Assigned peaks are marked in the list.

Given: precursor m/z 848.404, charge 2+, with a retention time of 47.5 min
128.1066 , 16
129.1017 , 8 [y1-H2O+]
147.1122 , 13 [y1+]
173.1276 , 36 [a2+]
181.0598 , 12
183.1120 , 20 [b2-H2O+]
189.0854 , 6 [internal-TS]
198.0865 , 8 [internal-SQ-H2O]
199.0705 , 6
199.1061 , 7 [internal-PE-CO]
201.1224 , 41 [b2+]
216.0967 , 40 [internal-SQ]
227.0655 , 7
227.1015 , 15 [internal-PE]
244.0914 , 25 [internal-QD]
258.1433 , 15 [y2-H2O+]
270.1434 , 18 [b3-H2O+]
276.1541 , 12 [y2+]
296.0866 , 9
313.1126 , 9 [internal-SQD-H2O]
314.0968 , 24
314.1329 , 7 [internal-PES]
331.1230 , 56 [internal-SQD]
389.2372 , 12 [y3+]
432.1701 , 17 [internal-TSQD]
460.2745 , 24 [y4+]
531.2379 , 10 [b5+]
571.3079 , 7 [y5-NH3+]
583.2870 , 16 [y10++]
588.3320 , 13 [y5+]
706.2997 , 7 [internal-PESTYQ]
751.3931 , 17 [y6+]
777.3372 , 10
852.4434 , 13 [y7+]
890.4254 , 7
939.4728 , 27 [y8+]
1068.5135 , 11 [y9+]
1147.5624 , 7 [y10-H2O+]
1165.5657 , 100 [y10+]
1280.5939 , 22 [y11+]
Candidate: VTSQDPESTYQALEK
P(correct): 99%
Modifications: none; Intensity explained: 87%; Bonds covered: 12 of 14; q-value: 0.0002; Protein match: Chaperone protein ClpB (clpB, A0A0K2GCG7); Neutral mass: 1694.793 Da; Residues whose order the peaks leave open: V1-T2, S3-Q4

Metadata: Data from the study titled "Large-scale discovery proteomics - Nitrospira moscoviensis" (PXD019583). Species sampled: Nitrospira moscoviensis. The peptides come from proteins digested with trypsin. Source instrument: Q Exactive.